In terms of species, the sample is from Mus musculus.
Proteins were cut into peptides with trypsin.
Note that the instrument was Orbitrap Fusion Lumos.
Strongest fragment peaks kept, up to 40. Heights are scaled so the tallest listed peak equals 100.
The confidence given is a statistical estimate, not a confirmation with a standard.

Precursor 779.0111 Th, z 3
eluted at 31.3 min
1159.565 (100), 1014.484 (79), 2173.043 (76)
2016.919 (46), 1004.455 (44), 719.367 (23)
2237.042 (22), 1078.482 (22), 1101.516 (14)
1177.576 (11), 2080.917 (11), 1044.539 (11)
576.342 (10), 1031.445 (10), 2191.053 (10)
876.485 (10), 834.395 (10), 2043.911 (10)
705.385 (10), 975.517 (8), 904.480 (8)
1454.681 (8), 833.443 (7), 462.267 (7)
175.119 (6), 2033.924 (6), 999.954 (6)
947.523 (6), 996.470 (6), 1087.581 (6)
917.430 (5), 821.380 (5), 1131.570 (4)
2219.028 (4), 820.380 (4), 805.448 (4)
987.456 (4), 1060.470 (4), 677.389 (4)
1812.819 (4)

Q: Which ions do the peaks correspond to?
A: [(175.119, "y1"), (462.267, "y4"), (719.367, "y6"), (834.395, "y7"), (1078.482, "y9"), (576.342, "b2"), (705.385, "b3"), (833.443, "b4"), (904.480, "b5"), (975.517, "b6"), (917.430, "y8-CH4SO"), (1014.484, "y9-CH4SO"), (1060.470, "y9-H2O"), (1044.539, "b7-H3PO4"), (1159.565, "b8-H3PO4"), (677.389, "a3"), (805.448, "a4"), (876.485, "a5"), (947.523, "a6")]

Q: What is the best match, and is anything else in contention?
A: [+304.2071]-RDEQAAS[+79.9663]DPM[+15.9949]DQETVSR
How sure: 99%